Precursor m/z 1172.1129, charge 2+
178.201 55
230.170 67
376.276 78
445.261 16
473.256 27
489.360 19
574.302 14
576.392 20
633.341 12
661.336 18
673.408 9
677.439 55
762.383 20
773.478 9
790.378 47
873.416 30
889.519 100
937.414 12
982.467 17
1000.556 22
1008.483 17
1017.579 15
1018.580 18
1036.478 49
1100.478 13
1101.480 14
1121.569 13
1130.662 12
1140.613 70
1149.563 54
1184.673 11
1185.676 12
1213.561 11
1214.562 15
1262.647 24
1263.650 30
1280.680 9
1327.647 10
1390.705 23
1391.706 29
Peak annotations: y1 at 376.28 | y2 at 489.36 | y3 at 576.39 | y4 at 677.44 | y6 at 889.52 | y7 at 1017.58 | y8 at 1130.66 | b3 at 473.26 | b4 at 574.30 | b5 at 661.34 | b6 at 790.38 | b7 at 937.41 | b8 at 1100.48 | b9 at 1213.56 | y7-17 at 1000.56 | b7-64 at 873.42 | b8-64 at 1036.48 | b9-64 at 1149.56 | b10-64 at 1262.65 | b11-64 at 1390.71 | a3 at 445.26 | a5 at 633.34 | a6 at 762.38 | tag ion at 230.17 | y7+i at 1018.58 | b8+i at 1101.48 | b9+i at 1214.56 | b10-64+i at 1263.65 | b11-64+i at 1391.71
Best candidate: [TMT6plex]-GGETSEM[Oxidation]YLIQPDTSIK[TMT6plex]
Probability: 99%
Error: +1.3 ppm
Share of listed intensity explained: 79%
Protein match: Fibrinogen beta chain (Fgb, Q8K0E8)
Protein positions: 238-254
Neutral mass: 2342.211 Da
Order not fixed by the main ion series: G1-E3, P12-D13

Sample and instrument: The sample derives from Mus musculus. The sample: run type: fraction series; material: liver; genotype: Hlcs floxed; time: 24 h fasted; tmt mix: eGFP-injected control and iCre-injected Hlcs liver knockout; fraction: 13. enzyme=trypsin. Spectra from Orbitrap Fusion Lumos, fragmentation method HCD.